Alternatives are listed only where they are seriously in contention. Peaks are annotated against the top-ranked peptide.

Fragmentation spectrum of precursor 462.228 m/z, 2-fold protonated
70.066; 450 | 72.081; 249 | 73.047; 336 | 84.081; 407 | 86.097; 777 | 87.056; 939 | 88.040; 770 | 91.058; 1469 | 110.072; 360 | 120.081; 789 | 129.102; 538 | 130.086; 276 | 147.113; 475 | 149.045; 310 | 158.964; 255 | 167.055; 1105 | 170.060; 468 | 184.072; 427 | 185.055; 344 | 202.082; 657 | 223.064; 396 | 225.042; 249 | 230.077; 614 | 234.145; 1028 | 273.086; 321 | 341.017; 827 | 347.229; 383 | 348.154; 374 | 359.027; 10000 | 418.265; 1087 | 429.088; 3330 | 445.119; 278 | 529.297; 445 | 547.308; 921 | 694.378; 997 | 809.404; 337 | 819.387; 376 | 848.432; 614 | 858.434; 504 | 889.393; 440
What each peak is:
imm K-NH3: 84.081
imm L/I: 86.097
a1: 87.056
imm D: 88.040
imm F: 120.081
y1-H2O: 129.102
y1-NH3: 130.086
y1: 147.113
a2: 202.082
b2: 230.077
y2: 234.145
y3: 347.229
int FEA: 348.154
y4: 418.265
y5-H2O: 529.297
y5: 547.308
y6: 694.378
y7: 809.404
Candidate: NDFEALSK
Confidence: almost certain
Lower-ranked matches: nothing close
Mods: none; Molecular formula: C40H62N10O15; Theoretical neutral mass: 922.4396 Da; Protein match: Uncharacterized protein (NVIE_005910, A0A060HGU1); Location: 100-107; Measured neutral mass: 922.441 Da; Order not shown by the fragments: none

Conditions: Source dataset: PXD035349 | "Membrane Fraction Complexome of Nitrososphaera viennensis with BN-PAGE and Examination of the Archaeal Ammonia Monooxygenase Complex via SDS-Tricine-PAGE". This one is from Nitrososphaera viennensis EN76. Sample details: strain: EN76; material: membrane fraction; medium: freshwater medium with ammonium chloride and pyruvate; setting: continuous bioreactor culture; extract: n-dodecyl-beta-D-maltoside solubilised membrane proteins, gel bands. Digestion: trypsin. Instrument = Q Exactive HF. These are deconvoluted peaks, so an ion of higher charge, the precursor included, can appear at its 1+ m/z.